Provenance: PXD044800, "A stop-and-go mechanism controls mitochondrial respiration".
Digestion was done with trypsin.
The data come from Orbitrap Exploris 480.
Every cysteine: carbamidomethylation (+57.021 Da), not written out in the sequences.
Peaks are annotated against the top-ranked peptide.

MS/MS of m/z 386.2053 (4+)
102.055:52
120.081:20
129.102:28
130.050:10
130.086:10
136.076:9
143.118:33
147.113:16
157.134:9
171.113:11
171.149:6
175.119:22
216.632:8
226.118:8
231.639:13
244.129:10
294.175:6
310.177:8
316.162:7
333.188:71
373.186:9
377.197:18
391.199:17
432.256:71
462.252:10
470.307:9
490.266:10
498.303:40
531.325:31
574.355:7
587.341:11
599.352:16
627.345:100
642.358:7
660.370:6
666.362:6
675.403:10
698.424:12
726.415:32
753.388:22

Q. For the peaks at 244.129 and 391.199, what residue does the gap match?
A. The observed gap, 147.070, agrees with the residue mass of phenylalanine (F), 147.068.

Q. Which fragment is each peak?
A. 147.113 -> y1, 310.177 -> y2, 666.362 -> y5, 753.388 -> y6, 377.197 -> y6^2+, 462.252 -> y8^2+, 244.129 -> b2, 391.199 -> b3, 490.266 -> b4, 129.102 -> y1-H2O, 130.086 -> y1-NH3, 226.118 -> b2-H2O, 373.186 -> b3-H2O, 102.055 -> imm(E), 120.081 -> imm(F), 136.076 -> imm(Y)

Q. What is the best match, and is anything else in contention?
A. DKFVEGLSNNKYK
Match confidence: 0.99

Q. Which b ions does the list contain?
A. b2, b3 and b4.

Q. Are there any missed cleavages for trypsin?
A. The number of missed sites is 2: after K2 and K11.

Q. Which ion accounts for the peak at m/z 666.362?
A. The ion y5 gives the peak at m/z 666.362; it corresponds to the last 5 residues (NNKYK), charge 1+.

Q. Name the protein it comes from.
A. Respiratory supercomplex factor 2, mitochondrial (RCF2, P53721), residues 106 to 118.